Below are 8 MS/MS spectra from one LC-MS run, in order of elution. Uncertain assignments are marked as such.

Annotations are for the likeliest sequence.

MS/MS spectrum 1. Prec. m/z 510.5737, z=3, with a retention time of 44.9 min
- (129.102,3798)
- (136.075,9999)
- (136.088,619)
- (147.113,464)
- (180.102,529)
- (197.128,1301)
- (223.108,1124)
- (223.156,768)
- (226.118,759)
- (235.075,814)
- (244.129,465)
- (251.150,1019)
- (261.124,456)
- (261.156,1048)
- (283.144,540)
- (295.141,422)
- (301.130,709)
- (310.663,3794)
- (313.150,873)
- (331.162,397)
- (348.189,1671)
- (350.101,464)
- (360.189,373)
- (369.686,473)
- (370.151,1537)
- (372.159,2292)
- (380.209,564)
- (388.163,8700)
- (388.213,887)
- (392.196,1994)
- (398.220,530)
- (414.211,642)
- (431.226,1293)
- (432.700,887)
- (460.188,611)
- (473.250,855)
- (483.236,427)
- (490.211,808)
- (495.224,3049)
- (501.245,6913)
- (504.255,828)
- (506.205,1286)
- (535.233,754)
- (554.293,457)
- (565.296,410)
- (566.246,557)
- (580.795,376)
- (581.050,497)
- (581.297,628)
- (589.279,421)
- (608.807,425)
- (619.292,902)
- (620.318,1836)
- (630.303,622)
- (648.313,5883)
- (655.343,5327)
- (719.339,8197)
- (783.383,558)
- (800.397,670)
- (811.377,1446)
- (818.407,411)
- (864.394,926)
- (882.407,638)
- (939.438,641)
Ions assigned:
147.113,y1 +K
261.156,y2 +N
348.189,y3 +S
495.224,y4 +M(+15.99)
719.339,y6 +Q(-17.03)I
882.407,y7 +Y
388.163,b3 +SYH
501.245,b4 +I
648.313,b5 +F
811.377,b6 +Y
129.102,y1-H2O
244.129,y2-NH3
331.162,y3-NH3
431.226,y4-CH4SO
655.343,y6-CH4SO
818.407,y7-CH4SO
864.394,y7-H2O
432.700,y7-H2O++
370.151,b3-H2O
483.236,b4-H2O
630.303,b5-H2O
223.108,a2
473.250,a4
620.318,a5
783.383,a6
223.156,internal-HI-CO
235.075,internal-M(+15.99)S
251.150,internal-HI
301.130,internal-YH
372.159,internal-Q(-17.03)IM(+15.99)
398.220,internal-HIF
414.211,internal-YHI
136.075,imm. Y
Top hit: SYHIFYQ(-17.03)IM(+15.99)SNK 0.65 or none of these 0.35
Observed mass: 1528.699 Da

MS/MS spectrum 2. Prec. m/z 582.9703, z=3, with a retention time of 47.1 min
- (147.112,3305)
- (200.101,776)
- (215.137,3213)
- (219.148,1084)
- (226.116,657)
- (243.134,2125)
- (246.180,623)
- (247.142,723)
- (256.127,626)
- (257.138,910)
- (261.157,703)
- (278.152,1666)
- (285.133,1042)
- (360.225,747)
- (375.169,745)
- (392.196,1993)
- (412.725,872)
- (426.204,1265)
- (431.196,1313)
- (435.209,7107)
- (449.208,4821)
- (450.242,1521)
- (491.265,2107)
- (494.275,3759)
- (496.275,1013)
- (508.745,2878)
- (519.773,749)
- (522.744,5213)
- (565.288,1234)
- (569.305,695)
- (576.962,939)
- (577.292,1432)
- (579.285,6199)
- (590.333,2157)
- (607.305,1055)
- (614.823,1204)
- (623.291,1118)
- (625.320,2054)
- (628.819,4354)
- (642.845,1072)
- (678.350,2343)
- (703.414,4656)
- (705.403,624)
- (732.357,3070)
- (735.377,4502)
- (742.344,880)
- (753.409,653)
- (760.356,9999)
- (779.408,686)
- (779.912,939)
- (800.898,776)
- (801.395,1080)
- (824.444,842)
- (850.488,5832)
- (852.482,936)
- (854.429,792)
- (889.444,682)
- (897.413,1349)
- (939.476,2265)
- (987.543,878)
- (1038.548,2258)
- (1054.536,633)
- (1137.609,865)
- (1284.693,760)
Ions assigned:
147.112,y1 +K
278.152,y2 +M
392.196,y3 +N
491.265,y4 +V
590.333,y5 +V
703.414,y6 +L
850.488,y7 +F
987.543,y8 +H
494.275,y8++
623.291,b4
760.356,b5 +H
897.413,b6 +H
449.208,b6++
522.744,b7++ +F
579.285,b8++ +L
628.819,b9++ +V
678.350,b10++ +V
735.377,b11++ +N
800.898,b12++ +M
375.169,y3-NH3
742.344,b5-H2O
732.357,a5
576.962,precursor-H2O+++
577.292,precursor-NH3+++
257.138,internal-HF-CO
261.157,internal-FL
285.133,internal-HF
360.225,internal-FLV
801.395,b12++ isotope
Top hit: FREW(+3.99)HHFLVVNMK 0.85 or none of these 0.15
Elemental formula: C82H119N23O18S
Calculated monoisotopic mass: 1745.8824 Da
Organism: Mus musculus
Observed mass: 1745.889 Da

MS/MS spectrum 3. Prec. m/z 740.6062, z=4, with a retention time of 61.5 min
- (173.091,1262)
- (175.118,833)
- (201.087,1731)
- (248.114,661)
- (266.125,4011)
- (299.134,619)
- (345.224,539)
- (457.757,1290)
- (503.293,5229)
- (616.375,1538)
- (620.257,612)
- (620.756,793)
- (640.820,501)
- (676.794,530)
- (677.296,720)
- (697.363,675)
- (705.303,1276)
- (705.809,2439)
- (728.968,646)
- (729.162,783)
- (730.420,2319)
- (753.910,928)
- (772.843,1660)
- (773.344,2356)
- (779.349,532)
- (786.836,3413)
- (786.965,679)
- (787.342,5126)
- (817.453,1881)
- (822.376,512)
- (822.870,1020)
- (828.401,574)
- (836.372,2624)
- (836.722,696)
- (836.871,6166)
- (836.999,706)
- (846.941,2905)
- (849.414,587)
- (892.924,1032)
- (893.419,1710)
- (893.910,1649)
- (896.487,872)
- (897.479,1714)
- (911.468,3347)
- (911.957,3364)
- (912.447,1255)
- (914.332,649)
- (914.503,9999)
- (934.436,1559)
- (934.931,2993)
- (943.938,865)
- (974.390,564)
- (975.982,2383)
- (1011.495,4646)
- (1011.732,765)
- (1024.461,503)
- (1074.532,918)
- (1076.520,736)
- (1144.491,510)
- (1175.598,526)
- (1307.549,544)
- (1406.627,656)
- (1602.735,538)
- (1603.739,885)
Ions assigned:
175.118,y1 +R
345.224,y3 +GL
503.293,y5 +GT
616.375,y6 +L
730.420,y7 +N
817.453,y8 +S
914.503,y9 +P
457.757,y9++
1074.532,y10 +C(+57.02)
266.125,b3 +AGH
620.257,b10++
676.794,b11++ +L
705.303,b12++ +G
786.836,b13++ +Y
836.372,b14++ +V
892.924,b15++ +L
896.487,y9-H2O
897.479,y9-NH3
248.114,b3-H2O
934.436,b16-H2O++
934.931,b16-NH3++
299.134,internal-PSN
620.756,b10++ isotope
677.296,b11++ isotope
787.342,b13++ isotope
893.419,b15++ isotope
Top hit: AGHP(+15.99)FM(+15.99)WNEHLGYVLTC(+57.02)PSNLGTGLR 0.35 or AGHPFM(+15.99)W(+15.99)NEHLGYVLTC(+57.02)PSNLGTGLR 0.25 or AGHP(+15.99)FMW(+15.99)NEHLGYVLTC(+57.02)PSNLGTGLR 0.05 or none of these 0.35
Observed mass: 2958.396 Da

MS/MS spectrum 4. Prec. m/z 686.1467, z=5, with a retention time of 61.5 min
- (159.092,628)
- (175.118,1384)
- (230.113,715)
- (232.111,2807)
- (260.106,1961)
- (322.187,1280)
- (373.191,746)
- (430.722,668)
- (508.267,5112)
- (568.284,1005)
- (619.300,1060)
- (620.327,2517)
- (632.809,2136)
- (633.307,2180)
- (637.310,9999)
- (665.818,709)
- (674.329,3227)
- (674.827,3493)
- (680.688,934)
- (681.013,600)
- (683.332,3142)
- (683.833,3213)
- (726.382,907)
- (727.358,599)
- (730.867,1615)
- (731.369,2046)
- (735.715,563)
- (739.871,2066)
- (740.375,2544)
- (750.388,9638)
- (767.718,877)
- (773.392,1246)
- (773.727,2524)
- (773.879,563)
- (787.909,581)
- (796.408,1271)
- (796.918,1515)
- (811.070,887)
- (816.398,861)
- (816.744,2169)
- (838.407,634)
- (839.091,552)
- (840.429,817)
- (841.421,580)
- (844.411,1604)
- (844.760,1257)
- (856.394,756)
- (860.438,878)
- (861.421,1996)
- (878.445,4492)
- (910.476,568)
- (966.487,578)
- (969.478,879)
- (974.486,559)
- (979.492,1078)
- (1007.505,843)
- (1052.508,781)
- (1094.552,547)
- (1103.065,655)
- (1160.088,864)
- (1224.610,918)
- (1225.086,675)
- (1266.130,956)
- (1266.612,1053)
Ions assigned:
175.118,y1 +R
322.187,y2 +F
508.267,y3 +W
637.310,y4 +E
750.388,y5 +I
878.445,y6 +Q
979.492,y7 +T
861.421,y13++
974.486,y15++ +LL
260.106,b2 +C(+57.02)V
373.191,b3 +I
633.307,b11++
683.833,b12++ +T
740.375,b13++ +I
796.918,b14++ +L
910.476,b16++ +LN
1103.065,b19++ +HTF
735.715,b19+++
1160.088,b20++ +N
773.727,b20+++
1224.610,b21++ +E
816.744,b21+++
619.300,y4-H2O
860.438,y6-H2O
430.722,y6-H2O++
620.327,b5-H2O
674.827,b12-H2O++
731.369,b13-H2O++
787.909,b14-H2O++
1094.552,b19-NH3++
1266.130,b22-H2O++
1266.612,b22-NH3++
232.111,a2
230.113,internal-TQ
159.092,imm. W
Top hit: C(+57.02)VIKHPN(+0.98)GTQETILLNHTFNETQIEWFR 0.45 or C(+57.02)VIKHPNGTQ(+0.98)ETILLNHTFNETQIEWFR 0.25 or C(+57.02)VIKHPNGTQETILLNHTFNETQIEWFR at M+1 0.10 or C(+57.02)VIKHPNGTQETILLN(+0.98)HTFNETQIEWFR 0.10
Organism: Mus musculus
Observed mass: 3425.697 Da

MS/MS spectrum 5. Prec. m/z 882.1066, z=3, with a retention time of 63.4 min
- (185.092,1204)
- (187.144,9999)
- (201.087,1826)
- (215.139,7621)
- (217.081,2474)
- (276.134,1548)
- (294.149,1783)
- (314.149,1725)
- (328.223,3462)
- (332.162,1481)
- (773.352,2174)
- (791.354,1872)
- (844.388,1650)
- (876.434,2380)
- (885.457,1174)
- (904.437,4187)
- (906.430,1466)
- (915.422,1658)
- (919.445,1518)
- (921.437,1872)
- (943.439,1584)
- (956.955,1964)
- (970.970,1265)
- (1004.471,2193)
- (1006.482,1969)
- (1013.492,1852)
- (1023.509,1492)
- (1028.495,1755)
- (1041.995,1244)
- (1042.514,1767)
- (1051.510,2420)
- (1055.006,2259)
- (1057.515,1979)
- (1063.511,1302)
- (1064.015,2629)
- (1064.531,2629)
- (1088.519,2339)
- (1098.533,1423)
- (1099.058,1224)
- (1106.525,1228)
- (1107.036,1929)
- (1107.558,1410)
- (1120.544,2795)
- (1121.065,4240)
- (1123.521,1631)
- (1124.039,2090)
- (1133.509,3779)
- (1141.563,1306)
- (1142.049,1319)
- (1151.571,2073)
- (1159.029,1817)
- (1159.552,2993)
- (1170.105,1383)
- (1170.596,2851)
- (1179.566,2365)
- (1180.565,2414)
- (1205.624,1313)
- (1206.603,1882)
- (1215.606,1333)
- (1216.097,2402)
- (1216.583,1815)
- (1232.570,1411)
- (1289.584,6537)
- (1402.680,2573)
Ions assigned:
1004.471,y9
1133.509,y10 +E
1232.570,y11 +V
1289.584,y12 +G
1402.680,y13 +I
1123.521,y22++
1159.029,y23++ +A
1215.606,y24++ +L
215.139,b2 +TL
328.223,b3 +L
885.457,b9
1057.515,b11 +GD
1013.492,b20++
1064.015,b21++ +T
1120.544,b22++ +L
1170.105,b23++ +V
1205.624,b24++ +A
217.081,y2-H2O
1206.603,y24-H2O++
1055.006,b21-H2O++
187.144,a2
876.434,precursor-NH3+++
201.087,internal-AE
1216.097,y24++ isotope
Top hit: TLLAAGDKDGDGKIGVEEFSTLVAES and a sodium ion in place of a proton (+21.982 Da), position not fixed by the fragments 0.90
Organism: Mus musculus
Observed mass: 2643.298 Da

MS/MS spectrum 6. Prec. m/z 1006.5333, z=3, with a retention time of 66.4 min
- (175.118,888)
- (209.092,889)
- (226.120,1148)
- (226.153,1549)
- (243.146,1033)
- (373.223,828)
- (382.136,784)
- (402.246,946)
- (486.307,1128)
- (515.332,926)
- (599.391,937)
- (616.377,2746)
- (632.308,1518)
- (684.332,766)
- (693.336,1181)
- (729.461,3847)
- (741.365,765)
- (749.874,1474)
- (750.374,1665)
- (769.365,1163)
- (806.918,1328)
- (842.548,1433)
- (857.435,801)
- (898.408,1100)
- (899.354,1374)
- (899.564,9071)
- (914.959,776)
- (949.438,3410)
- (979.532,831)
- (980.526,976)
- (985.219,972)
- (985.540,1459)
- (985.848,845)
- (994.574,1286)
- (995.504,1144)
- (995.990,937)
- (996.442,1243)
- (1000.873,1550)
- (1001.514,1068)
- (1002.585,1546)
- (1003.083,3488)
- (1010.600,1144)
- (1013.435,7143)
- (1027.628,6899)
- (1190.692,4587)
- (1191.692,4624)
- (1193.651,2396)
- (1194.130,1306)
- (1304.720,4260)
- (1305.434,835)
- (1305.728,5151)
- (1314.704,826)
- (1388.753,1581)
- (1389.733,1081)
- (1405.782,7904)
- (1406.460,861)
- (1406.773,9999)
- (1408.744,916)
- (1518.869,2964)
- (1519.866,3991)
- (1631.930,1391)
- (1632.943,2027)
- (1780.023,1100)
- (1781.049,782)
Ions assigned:
175.118,y1 +R
402.246,y3 +NI
515.332,y4 +L
616.377,y5 +T
729.461,y6 +L
842.548,y7 +I
899.564,y8 +G
1027.628,y9 +Q
1190.692,y10 +Y
1305.728,y11 +N(+0.98)
1406.773,y12 +T
1519.866,y13 +I
1632.943,y14 +L
1780.023,y15 +F
1003.083,y17++ +PK
1193.651,y20++ +HED
1314.704,y22++ +EI
243.146,b2 +NK
632.308,b5 +M(+15.99)EI
769.365,b6 +H
898.408,b7 +E
1013.435,b8 +D
693.336,b11++ +PKF
749.874,b12++ +L
995.990,b16++
1010.600,y9-NH3
1388.753,y12-H2O
1389.733,y12-NH3
994.574,y17-NH3++
226.120,b2-NH3
949.438,b8-CH4SO
684.332,b11-H2O++
741.365,b12-NH3++
1000.873,precursor-NH3+++
226.153,internal-PK
373.223,internal-PKF
382.136,internal-HED
486.307,internal-PKFL
599.391,internal-PKFLI
750.374,b12++ isotope
1191.692,y10 isotope
Top hit: NKM(+15.99)EIHEDPKFLITN(+0.98)YQGILTLNIR 0.40 or none of these 0.60
Observed mass: 3016.578 Da

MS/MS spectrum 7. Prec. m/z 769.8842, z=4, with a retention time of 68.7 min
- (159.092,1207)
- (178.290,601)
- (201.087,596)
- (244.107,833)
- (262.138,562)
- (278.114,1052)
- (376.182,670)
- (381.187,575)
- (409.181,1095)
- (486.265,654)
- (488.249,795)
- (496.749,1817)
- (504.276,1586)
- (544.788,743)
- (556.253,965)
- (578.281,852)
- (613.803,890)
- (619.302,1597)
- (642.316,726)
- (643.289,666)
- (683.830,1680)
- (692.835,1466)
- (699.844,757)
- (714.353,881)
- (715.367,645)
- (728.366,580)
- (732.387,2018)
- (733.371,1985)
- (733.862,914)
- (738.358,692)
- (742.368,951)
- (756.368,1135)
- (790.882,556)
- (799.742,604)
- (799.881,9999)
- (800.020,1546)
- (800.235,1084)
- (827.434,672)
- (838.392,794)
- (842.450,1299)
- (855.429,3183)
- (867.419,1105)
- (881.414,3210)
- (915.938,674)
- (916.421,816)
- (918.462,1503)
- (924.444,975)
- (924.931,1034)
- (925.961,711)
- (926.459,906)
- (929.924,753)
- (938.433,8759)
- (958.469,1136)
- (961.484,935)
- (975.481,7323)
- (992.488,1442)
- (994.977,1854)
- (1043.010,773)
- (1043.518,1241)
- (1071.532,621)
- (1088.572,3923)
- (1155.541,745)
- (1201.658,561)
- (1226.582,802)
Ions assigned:
262.138,y2 +N(+0.98)K
504.276,y3 +K(+114.04)
619.302,y4 +D
732.387,y5 +L
918.462,y6 +W
975.481,y7 +G
488.249,y7++
1088.572,y8 +I
544.788,y8++
1201.658,y9 +I
925.961,y15++
961.484,y16++ +A
1043.010,y17++ +Y
201.087,b2 +AE
409.181,b4 +AH
556.253,b5 +F
643.289,b6 +S
756.368,b7 +L
855.429,b8 +V
992.488,b9 +H
496.749,b9++
1155.541,b10 +Y
578.281,b10++
1226.582,b11 +A
613.803,b11++
642.316,b12++ +G
692.835,b13++ +T
742.368,b14++ +V
799.881,b15++ +D
881.414,b16++ +Y
938.433,b17++ +N
994.977,b18++ +I
486.265,y3-H2O
715.367,y5-NH3
958.469,y7-NH3
1071.532,y8-NH3
738.358,b7-H2O
683.830,b13-H2O++
733.371,b14-H2O++
790.882,b15-H2O++
929.924,b17-NH3++
381.187,a4
728.366,a7
827.434,a8
244.107,internal-GW
278.114,internal-YN
159.092,imm. W
926.459,y15++ isotope
1043.518,y17++ isotope
Top hit: AEAHFSLVHYAGTVDYNIIGWLDK(+114.04)N(+0.98)K 0.90
Elemental formula: C141H206N36O42
Calculated monoisotopic mass: 3075.5090 Da
Organism: Mus musculus
Observed mass: 3075.508 Da

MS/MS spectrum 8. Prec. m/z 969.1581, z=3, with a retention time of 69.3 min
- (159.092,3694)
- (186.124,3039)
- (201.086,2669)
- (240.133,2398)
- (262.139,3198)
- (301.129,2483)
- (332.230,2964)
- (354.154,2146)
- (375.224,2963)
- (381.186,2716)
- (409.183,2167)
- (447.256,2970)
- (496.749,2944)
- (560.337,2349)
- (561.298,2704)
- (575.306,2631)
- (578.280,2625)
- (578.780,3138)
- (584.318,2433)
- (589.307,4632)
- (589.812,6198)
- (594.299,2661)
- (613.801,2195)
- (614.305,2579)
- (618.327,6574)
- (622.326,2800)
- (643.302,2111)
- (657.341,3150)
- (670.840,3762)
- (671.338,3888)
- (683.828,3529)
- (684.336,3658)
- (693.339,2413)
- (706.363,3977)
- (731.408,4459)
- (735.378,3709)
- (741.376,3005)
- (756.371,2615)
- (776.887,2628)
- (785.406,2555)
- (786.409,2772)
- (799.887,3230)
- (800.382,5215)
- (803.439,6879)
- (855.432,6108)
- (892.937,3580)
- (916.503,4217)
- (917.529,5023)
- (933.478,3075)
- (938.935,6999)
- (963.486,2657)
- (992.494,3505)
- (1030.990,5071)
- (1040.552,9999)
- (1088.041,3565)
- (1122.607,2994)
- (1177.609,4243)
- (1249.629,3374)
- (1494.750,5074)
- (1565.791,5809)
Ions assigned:
262.139,y2 +DK
375.224,y3 +L
561.298,y4 +W
618.327,y5 +G
731.408,y6 +I
1494.750,y13
1565.791,y14 +A
186.124,b2 +GK
594.299,b6
741.376,b7 +F
1040.552,b10 +SLV
1177.609,b11 +H
589.307,b11++
670.840,b12++ +Y
706.363,b13++ +A
1088.041,b20++
240.133,b3-NH3
776.887,b15-NH3++
963.486,precursor-NH3+++
409.183,internal-AEAH
159.092,imm. W
589.812,b11++ isotope
671.338,b12++ isotope
Top hit: GKAEAHFSLVHYAGTVDYN(+0.98)IIGWLDK 0.25 or none of these 0.75
Observed mass: 2904.452 Da

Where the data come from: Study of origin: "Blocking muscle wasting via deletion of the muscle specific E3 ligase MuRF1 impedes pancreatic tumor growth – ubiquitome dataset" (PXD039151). The origin of the sample is Mus musculus. The sample: material: tibialis anterior muscle (pooled); extract: diGly (K-ε-GG) ubiquitin remnant peptide enrichment. Digestion of the proteins employed trypsin. Note that the data were acquired on Orbitrap Fusion Lumos with HCD fragmentation.